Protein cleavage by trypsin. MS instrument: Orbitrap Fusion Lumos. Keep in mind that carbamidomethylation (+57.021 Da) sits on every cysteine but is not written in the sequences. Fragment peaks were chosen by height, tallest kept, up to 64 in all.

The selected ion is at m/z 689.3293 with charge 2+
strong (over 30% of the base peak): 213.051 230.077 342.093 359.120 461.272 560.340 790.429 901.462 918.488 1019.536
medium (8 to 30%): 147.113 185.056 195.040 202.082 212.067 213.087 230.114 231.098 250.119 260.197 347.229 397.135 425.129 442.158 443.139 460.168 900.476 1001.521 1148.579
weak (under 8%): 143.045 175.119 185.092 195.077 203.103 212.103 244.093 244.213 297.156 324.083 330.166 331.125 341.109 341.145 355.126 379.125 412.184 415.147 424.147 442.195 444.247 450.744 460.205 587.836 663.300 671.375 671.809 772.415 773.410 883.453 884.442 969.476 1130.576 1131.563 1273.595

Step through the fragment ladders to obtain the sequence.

Since the precursor at m/z 689.3293 has charge 2+, its neutral mass is 1376.644 Da.

We read the y series from the C-terminus, starting from water plus a proton (19.018):
y1 147.113: +128.095 = K
y2 260.197: +113.084 = L/I
y3 347.229: +87.032 = S
y4 461.272: +114.043 = N
y5 560.340: +99.068 = V
y7 790.429: +230.089 = a gap that could be E + T, or M + V
y8 918.488: +128.059 = Q
y9 1019.536: +101.048 = T
y10 1148.579: +129.043 = E
The gap from the last y ion to the whole peptide (MH+) is 229.07, which corresponds to a gap that could be D + N

The b series goes from the N-terminus, and its starting value is a proton (1.007):
b2 230.077: +229.070 = a gap that could be D + N
b3 359.120: +129.043 = E
b4 460.168: +101.048 = T

Reading, N- to C-terminus: {229.070}ETQ{230.089}VNSLK (unresolved stretches are given as masses). Leu and Ile weigh the same, so both are written L.

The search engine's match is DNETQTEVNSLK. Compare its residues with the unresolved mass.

The gap of 229.070 is DN, calculated 229.070.
The gap of 230.089 is TE, calculated 230.090.
Total: 1376.642 Da calculated, 1376.644 Da from the precursor.

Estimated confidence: very high, 99%
Matched peaks:
y1	147.113
y2	260.197
y3	347.229
y4	461.272
y5	560.340
y7	790.429
y8	918.488
y9	1019.536
y10	1148.579
b2	230.077
b3	359.120
b4	460.168
y4-NH3	444.247
y6-H2O	671.375
y7-H2O	772.415
y7-NH3	773.410
y8-H2O	900.476
y8-NH3	901.462
y8-H2O²⁺	450.744
y9-H2O	1001.521
y10-H2O	1130.576
b2-H2O	212.067
b2-NH3	213.051
b3-H2O	341.109
b3-NH3	342.093
b4-H2O	442.158
b4-NH3	443.139
a2	202.082
a3	331.125
internal ET-CO	203.103
internal TQ-H2O	212.103
internal ET-H2O	213.087
internal TQ	230.114
internal ET	231.098
internal NE	244.093
internal TEV	330.166
internal ETQT	460.205